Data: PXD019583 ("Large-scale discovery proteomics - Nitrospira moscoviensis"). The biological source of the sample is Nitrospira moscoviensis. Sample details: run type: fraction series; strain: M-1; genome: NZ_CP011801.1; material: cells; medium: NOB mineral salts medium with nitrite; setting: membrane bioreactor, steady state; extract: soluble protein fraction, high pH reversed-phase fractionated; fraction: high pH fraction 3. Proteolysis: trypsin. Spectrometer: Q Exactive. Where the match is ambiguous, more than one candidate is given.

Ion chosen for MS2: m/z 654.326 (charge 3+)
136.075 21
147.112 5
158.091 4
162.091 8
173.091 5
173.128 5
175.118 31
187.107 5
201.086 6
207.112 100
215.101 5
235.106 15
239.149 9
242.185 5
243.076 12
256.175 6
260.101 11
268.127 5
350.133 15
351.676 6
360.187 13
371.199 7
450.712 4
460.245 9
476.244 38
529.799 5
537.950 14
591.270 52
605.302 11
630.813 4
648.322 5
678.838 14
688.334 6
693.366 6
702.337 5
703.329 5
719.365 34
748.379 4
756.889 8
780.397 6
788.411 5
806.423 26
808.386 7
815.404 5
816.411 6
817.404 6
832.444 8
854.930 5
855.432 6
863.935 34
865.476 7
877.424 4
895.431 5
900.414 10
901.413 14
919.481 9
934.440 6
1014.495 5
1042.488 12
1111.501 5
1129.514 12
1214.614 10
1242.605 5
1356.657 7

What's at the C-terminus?
Arginine, R.

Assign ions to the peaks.
y1-NH3 at 158.091, internal TA at 173.091, y1 at 175.118, internal DV-CO at 187.107, internal AE at 201.086, a2 at 207.112, internal DV at 215.101, b2 at 235.106, internal LK at 242.185, internal VR at 256.175, b3 at 350.133, b6^2+ at 351.676, y6^2+ at 360.187, y8^2+ at 460.245, y4 at 476.244, y15^3+ at 537.950, y5 at 591.270, b5 at 605.302, precursor-H2O^3+ at 648.322, y13^2+ at 678.838, y6-NH3 at 702.337, y6 at 719.365, y14-NH3^2+ at 748.379, y14^2+ at 756.889, y15^2+ at 806.423, y7 at 832.444, y16-H2O^2+ at 854.930, y16-H2O^2+ 13C at 855.432, y16^2+ at 863.935, b9-H2O at 895.431, y8 at 919.481, a10 at 1014.495, b10 at 1042.488, b11-H2O at 1111.501, b11 at 1129.514, a12 at 1214.614, b12 at 1242.605, y13 at 1356.657

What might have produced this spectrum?
SFDVRPPGGESLKDTAER
Probability correct: 99%
Close rivals: -